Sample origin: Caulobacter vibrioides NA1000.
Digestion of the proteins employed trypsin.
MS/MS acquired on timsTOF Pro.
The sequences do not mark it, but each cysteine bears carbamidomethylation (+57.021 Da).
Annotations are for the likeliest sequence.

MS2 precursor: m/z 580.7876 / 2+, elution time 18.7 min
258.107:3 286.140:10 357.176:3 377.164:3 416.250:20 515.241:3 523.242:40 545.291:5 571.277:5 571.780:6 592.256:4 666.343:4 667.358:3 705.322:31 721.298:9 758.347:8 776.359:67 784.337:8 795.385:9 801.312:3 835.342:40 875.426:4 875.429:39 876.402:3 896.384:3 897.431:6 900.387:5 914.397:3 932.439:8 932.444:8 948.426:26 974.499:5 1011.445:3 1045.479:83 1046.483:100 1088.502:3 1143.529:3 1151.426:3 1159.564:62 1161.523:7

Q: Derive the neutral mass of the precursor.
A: First m/z − 1.00728, then × 2: 1159.561 Da.

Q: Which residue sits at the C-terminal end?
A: Lysine (K).

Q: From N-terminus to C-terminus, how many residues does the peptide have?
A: A total of 11 residues.

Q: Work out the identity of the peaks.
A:
| m/z | ion |
|---|---|
| 416.25 | y4+ |
| 545.29 | y5+ +E |
| 705.32 | y6+ +C |
| 776.36 | y7+ +A |
| 875.43 | y8+ +V |
| 974.50 | y9+ +V |
| 286.14 | b3+ +GEV |
| 758.35 | y7-H2O+ |
| 571.78 | precursor-H2O++ |

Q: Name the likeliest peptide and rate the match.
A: GEVVACEPTAK
Estimated probability: 99%
Competing matches: -
Another precursor seems to contribute: IPLNESQDDK (2+, m/z 579.79): y3+ 377.16, y5+ 592.26, y6+ 721.30, y7+ 835.34, b8+ 897.43, y8+ 948.43, y9+ 1045.48